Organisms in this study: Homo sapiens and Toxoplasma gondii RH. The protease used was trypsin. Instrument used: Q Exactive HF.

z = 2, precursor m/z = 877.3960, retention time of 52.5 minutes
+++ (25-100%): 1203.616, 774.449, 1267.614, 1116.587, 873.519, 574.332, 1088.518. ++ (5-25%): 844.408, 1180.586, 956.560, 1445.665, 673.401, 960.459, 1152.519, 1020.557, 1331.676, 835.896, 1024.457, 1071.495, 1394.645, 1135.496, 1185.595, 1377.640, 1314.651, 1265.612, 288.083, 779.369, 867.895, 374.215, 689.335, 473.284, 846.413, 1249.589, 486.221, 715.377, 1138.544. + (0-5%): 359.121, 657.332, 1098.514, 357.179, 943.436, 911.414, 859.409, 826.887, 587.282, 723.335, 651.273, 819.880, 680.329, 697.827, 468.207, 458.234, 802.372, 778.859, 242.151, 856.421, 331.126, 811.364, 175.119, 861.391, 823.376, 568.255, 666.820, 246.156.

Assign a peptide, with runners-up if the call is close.
GDDAQSC[Carbamidomethyl]M[Oxidation]VTVTVQAR
Probability: 99%

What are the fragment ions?
175.119 y1; 246.156 y2; 288.083 b3; 331.126 a4; 359.121 b4; 374.215 y3; 473.284 y4; 574.332 y5; 673.401 y6; 689.335 y12-H2O++; 774.449 y7; 873.519 y8; 956.560 y9-CH4SO; 1020.557 y9; 1116.587 y10-CH4SO; 1180.586 y10; 1203.616 y11-CH4SO; 1267.614 y11; 1331.676 y12-CH4SO
Likely interfering peptide: LQDEIQNMKEEM[Oxidation]AR/2 at m/z 875.91, with 242.151 b2; 357.179 b3; 486.221 b4; 779.369 y6; 1024.457 y8; 1152.519 y9; 1394.645 y11